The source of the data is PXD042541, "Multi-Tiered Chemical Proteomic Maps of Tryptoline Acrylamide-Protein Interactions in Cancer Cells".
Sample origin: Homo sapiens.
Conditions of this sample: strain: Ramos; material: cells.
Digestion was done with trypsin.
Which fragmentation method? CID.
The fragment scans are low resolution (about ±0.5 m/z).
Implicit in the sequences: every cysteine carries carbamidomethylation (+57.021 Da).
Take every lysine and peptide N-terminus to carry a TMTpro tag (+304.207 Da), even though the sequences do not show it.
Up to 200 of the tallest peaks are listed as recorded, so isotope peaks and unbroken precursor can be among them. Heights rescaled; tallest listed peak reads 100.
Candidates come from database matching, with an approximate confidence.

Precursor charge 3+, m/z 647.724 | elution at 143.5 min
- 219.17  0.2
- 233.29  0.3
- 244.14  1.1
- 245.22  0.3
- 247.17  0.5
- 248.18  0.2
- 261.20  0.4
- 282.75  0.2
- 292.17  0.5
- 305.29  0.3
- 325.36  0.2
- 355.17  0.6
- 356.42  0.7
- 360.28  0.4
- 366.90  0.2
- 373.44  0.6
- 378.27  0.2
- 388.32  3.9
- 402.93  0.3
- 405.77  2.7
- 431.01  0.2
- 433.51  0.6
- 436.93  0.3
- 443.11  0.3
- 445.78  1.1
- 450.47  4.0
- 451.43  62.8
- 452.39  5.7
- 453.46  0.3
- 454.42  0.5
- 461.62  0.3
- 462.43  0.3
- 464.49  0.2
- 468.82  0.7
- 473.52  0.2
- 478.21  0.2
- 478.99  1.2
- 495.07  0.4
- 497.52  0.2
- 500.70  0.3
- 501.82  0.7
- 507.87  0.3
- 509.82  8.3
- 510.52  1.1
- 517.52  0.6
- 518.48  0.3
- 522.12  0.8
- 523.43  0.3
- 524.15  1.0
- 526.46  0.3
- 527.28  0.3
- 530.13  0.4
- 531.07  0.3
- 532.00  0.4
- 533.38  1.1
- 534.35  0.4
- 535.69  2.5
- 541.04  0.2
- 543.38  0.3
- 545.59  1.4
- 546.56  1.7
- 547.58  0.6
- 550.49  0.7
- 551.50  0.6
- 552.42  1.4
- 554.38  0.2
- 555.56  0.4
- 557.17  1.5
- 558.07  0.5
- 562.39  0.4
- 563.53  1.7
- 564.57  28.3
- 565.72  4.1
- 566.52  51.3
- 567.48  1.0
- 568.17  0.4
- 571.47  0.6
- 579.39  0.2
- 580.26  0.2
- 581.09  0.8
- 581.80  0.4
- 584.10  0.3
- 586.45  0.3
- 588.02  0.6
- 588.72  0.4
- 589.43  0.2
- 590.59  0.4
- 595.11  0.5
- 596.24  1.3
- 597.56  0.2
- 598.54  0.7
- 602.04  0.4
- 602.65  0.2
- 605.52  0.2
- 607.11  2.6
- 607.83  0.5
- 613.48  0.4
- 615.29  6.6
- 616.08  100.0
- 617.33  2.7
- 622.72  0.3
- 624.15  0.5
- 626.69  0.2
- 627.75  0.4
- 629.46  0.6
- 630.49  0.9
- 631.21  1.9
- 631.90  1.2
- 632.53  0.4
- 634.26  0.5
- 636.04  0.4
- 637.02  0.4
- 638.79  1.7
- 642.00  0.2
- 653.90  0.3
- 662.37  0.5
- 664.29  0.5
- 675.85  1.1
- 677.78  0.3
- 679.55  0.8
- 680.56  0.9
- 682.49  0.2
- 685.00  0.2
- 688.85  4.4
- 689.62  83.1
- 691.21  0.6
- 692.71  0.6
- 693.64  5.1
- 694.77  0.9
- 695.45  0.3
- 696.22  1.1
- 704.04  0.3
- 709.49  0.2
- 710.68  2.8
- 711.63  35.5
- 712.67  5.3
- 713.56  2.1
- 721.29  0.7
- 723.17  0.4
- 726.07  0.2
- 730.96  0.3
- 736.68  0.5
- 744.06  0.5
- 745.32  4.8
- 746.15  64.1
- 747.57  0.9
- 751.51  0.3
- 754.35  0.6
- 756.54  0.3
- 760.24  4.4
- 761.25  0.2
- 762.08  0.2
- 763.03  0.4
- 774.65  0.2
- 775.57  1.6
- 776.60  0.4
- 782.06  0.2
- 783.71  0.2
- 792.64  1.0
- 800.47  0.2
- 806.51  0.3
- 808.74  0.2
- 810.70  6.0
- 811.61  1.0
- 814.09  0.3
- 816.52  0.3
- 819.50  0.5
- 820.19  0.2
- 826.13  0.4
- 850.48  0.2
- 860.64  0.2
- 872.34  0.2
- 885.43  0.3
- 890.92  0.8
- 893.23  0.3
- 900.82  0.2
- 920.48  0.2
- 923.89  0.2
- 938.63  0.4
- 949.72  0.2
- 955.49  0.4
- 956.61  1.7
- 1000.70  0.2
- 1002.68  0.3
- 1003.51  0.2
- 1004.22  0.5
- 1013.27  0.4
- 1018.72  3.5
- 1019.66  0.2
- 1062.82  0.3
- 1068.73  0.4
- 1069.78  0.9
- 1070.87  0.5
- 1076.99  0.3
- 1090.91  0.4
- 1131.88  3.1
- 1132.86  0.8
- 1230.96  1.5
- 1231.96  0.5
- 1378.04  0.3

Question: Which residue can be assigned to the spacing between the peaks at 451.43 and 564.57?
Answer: The gap is 113.14, which matches leucine or isoleucine (L/I), residue mass 113.08.

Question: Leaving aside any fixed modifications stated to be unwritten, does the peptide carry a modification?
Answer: No modification to report.

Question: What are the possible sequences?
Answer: LDIEDQLVFLK [near certain, 99%]

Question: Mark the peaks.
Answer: 388.32 is b4++; 405.77 is y4++; 451.43 is y1; 452.39 is y1 iso1; 509.82 is b6++; 564.57 is y2; 565.72 is y2 iso1; 566.52 is b7++; 607.11 is b8-H2O++; 616.08 is b8++; 689.62 is b9++; 693.64 is y3-H2O; 694.77 is y3-H2O iso1; 711.63 is y3; 712.67 is y3 iso1; 746.15 is b10++; 810.70 is y4; 811.61 is y4 iso1; 1018.72 is b6; 1019.66 is b6 iso1; 1131.88 is b7; 1132.86 is b7 iso1

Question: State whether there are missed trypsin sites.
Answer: Missed cleavages: none.

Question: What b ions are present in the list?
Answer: b4, b6, b7, b8, b9 and b10.

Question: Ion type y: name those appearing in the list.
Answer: y1, y2, y3 and y4.